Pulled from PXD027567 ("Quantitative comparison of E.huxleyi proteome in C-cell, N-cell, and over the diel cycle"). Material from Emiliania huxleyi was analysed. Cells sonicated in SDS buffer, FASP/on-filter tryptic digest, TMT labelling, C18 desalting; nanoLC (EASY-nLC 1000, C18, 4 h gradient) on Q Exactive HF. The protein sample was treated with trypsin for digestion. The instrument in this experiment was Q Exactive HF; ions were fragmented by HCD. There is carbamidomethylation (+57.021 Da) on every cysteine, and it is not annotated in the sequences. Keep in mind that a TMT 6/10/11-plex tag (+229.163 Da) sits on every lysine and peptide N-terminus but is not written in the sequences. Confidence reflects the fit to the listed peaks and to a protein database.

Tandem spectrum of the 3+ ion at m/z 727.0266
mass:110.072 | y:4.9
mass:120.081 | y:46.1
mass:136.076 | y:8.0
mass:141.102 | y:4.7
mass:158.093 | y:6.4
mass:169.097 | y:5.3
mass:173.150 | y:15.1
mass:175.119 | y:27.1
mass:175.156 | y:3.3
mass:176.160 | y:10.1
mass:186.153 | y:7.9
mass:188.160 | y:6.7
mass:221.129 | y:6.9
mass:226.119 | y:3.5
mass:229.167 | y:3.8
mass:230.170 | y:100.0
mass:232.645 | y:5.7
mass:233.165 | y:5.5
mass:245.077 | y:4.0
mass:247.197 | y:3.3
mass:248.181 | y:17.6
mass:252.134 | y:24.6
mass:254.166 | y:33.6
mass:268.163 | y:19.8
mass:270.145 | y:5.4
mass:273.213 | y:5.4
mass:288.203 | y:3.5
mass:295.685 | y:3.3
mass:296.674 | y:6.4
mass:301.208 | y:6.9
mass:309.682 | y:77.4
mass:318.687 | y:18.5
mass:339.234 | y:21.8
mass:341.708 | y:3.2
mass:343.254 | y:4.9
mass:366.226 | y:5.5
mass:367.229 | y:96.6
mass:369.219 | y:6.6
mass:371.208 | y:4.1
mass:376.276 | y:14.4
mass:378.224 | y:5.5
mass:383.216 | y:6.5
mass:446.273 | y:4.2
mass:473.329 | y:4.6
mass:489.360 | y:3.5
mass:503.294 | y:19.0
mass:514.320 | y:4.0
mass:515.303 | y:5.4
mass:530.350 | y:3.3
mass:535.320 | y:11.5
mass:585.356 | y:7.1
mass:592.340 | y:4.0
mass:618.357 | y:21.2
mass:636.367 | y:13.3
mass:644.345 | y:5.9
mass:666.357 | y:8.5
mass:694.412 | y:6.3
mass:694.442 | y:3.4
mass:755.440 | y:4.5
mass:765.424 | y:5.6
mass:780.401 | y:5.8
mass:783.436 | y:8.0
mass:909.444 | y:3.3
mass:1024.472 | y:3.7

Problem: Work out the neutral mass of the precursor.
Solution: 2178.058 Da; that is (m/z − 1.00728) times 3.

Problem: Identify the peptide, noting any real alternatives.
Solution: HPATFIGSDDENYGGTIR [99%]

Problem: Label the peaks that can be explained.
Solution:
175.12 y1 +R
288.20 y2 +I
446.27 y4 +GT
503.29 y5 +G
666.36 y6 +Y
780.40 y7 +N
909.44 y8 +E
1024.47 y9 +D
367.23 b1 +H
232.65 b2++ +P
535.32 b3 +A
268.16 b3++
636.37 b4 +T
318.69 b4++
783.44 b5 +F
158.09 y1-NH3
618.36 b4-H2O
309.68 b4-H2O++
765.42 b5-H2O
383.22 b5-H2O++
339.23 a1
755.44 a5
141.10 internal-PA-CO
169.10 internal-PA
245.08 internal-DE
252.13 internal-PAT-H2O
270.15 internal-PAT
110.07 imm H
120.08 imm F
136.08 imm Y
230.17 intact tag

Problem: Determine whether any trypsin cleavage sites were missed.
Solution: It has none.